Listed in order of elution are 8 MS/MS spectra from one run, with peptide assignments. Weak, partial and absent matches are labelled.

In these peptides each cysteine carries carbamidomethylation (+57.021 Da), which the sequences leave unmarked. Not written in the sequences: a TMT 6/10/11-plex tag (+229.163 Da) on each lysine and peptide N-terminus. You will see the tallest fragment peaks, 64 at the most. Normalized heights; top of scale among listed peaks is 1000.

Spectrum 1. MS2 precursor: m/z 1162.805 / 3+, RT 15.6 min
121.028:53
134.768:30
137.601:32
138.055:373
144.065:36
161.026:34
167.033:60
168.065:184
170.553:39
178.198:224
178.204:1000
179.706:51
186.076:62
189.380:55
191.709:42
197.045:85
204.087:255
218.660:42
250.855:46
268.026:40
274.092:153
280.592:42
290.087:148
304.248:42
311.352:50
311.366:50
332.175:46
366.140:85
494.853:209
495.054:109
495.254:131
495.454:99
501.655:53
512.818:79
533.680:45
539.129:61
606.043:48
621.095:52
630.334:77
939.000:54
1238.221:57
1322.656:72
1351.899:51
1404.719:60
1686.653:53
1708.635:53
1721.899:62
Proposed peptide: no confident match

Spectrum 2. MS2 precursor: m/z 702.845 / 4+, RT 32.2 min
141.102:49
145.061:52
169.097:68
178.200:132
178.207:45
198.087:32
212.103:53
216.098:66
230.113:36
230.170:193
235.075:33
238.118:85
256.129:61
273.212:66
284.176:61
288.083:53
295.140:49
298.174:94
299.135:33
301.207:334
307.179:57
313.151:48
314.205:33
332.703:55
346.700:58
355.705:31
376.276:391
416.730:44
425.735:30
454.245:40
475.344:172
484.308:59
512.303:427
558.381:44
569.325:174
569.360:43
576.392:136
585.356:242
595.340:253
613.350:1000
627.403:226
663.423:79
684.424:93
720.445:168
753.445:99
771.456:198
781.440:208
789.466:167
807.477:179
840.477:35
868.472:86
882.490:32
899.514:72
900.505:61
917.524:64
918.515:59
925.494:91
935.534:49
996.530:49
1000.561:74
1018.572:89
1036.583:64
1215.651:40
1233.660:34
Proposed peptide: none found

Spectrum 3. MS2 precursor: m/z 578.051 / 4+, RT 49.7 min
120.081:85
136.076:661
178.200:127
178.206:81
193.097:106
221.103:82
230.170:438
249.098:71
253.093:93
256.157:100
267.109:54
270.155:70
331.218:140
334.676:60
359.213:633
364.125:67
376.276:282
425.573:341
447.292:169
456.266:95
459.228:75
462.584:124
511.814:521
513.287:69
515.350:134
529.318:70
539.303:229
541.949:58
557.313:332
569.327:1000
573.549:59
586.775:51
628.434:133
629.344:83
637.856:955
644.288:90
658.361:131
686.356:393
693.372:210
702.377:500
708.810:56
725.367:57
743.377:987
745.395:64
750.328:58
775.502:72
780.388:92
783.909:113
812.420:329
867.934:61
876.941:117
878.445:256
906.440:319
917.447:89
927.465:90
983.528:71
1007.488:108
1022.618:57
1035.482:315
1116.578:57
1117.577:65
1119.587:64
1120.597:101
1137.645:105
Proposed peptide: EPTEGYEHDETFLRK
Confidence in the match: 99%
Modified residues: only the fixed ones
Share of listed intensity explained: 88%
Peak annotations: 376.276: y1, 447.292: y5(2+), 1022.618: y6, 511.814: y6(2+), 1137.645: y7, 569.327: y7(2+), 637.856: y8(2+), 425.573: y8(3+), 702.377: y9(2+), 783.909: y10(2+), 812.420: y11(2+), 541.949: y11(3+), 876.941: y12(2+), 927.465: y13(2+), 359.213: b1, 456.266: b2, 557.313: b3, 686.356: b4, 743.377: b5, 906.440: b6, 1035.482: b7, 586.775: b8(2+), 644.288: b9(2+), 708.810: b10(2+), 515.350: y2-17, 628.434: y3-17, 775.502: y4-17, 629.344: y8-17(2+), 693.372: y9-18(2+), 867.934: y12-18(2+), 539.303: b3-18, 725.367: b5-18, 750.328: b11-18(2+), 331.218: a1, 529.318: a3, 658.361: a4, 878.445: a6, 1007.488: a7, 573.549: precursor-18(4+), 249.098: int. EH-18, 253.093: int. HD, 267.109: int. EH, 120.081: Imm-F, 136.076: Imm-Y, 230.170: intact tag

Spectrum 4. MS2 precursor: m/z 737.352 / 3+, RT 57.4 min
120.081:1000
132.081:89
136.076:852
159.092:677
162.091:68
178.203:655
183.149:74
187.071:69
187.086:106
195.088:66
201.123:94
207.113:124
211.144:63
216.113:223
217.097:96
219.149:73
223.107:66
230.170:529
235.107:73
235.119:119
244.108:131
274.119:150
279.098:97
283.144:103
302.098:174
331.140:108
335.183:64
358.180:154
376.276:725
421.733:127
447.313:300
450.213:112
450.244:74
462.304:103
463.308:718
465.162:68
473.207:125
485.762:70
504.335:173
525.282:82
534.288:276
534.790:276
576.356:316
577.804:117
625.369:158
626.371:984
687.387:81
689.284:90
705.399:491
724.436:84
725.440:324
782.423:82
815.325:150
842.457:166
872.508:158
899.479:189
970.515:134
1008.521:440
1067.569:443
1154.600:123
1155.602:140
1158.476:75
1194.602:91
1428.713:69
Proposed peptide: no peptide assigned

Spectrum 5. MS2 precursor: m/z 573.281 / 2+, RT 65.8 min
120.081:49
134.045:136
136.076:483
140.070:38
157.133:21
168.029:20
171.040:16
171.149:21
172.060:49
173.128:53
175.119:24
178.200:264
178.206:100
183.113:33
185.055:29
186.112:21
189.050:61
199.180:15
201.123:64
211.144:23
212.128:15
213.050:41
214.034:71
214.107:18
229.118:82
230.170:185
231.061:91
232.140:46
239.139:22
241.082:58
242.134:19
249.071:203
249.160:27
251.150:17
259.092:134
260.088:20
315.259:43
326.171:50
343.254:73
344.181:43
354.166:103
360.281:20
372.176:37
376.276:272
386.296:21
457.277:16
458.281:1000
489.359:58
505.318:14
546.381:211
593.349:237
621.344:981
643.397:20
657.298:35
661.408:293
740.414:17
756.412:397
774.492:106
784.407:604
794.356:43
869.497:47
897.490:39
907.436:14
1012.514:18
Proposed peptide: LDYYLDD
Confidence in the match: 80%
Peak annotations: 134.045: y1, 249.071: y2, 343.254: b1, 458.281: b2, 621.344: b3, 784.407: b4, 897.490: b5, 1012.514: b6, 231.061: y2-18, 315.259: a1, 593.349: a3, 756.412: a4, 869.497: a5, 201.123: int. LD-28, 229.118: int. LD, 136.076: Imm-Y, 230.170: intact tag

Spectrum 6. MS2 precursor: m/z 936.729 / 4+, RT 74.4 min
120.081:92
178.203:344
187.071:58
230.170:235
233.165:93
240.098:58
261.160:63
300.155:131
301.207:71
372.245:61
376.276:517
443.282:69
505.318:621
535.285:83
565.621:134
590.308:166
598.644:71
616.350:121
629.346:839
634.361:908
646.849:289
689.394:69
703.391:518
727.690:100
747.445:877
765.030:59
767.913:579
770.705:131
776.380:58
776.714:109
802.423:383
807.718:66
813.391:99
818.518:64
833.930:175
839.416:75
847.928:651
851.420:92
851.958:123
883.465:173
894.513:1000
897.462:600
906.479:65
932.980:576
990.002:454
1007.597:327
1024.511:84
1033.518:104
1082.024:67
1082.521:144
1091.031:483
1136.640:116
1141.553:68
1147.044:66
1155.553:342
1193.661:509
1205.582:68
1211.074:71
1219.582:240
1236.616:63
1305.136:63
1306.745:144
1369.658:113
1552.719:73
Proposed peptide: AAAADHRQELIECVANSDEQLGELFLEEK
Confidence in the match: 99%
Modified residues: only the fixed ones
Share of listed intensity explained: 86%
Peak annotations: 376.276: y1, 505.318: y2, 634.361: y3, 747.445: y4, 894.513: y5, 1007.597: y6, 1136.640: y7, 1193.661: y8, 1306.745: y9, 883.465: y13(2+), 301.207: b1, 372.245: b2, 443.282: b3, 629.346: b5, 590.308: b9(2+), 646.849: b10(2+), 703.391: b11(2+), 767.913: b12(2+), 847.928: b13(2+), 565.621: b13(3+), 897.462: b14(2+), 598.644: b14(3+), 932.980: b15(2+), 990.002: b16(2+), 1033.518: b17(2+), 1091.031: b18(2+), 727.690: b18(3+), 1155.553: b19(2+), 770.705: b19(3+), 1219.582: b20(2+), 813.391: b20(3+), 616.350: y3-18, 839.416: b13-17(2+), 1024.511: b17-18(2+), 1082.024: b18-18(2+), 1082.521: b18-17(2+), 1147.044: b19-17(2+), 1211.074: b20-17(2+), 187.071: int. AD, 233.165: int. LF-28, 261.160: int. LF, 300.155: int. LGE, 120.081: Imm-F, 230.170: intact tag

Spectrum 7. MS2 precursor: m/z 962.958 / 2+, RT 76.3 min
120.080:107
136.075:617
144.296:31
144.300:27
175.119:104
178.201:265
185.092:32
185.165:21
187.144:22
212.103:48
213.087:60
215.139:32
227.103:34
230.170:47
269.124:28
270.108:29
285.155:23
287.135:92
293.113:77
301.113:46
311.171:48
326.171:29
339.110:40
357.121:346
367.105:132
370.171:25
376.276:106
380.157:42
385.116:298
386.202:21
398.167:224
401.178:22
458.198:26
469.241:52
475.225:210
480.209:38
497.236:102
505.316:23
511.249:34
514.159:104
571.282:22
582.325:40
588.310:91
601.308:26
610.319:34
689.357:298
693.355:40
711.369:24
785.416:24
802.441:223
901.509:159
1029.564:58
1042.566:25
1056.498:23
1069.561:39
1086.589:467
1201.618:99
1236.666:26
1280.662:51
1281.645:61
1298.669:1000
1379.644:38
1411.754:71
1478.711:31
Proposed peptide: unassigned

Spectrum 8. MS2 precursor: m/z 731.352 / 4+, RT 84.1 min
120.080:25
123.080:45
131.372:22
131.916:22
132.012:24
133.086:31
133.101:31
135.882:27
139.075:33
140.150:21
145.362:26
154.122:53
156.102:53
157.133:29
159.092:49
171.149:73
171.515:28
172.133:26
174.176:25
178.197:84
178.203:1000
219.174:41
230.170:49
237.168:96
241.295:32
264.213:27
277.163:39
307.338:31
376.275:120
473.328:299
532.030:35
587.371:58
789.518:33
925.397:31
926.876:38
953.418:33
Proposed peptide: not identified

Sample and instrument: The origin of the sample is Mus musculus. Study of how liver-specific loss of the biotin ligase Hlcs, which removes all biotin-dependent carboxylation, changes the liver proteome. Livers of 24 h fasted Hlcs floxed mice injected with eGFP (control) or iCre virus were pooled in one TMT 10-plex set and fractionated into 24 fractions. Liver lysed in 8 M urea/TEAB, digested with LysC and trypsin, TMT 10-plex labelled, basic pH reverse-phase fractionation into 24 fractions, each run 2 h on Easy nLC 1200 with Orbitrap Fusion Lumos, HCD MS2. Experimental condition: run type: fraction series; material: liver; genotype: Hlcs floxed; time: 24 h fasted; tmt mix: eGFP-injected control and iCre-injected Hlcs liver knockout; fraction: 18. The protease used was trypsin. Acquisition: HCD on Orbitrap Fusion Lumos.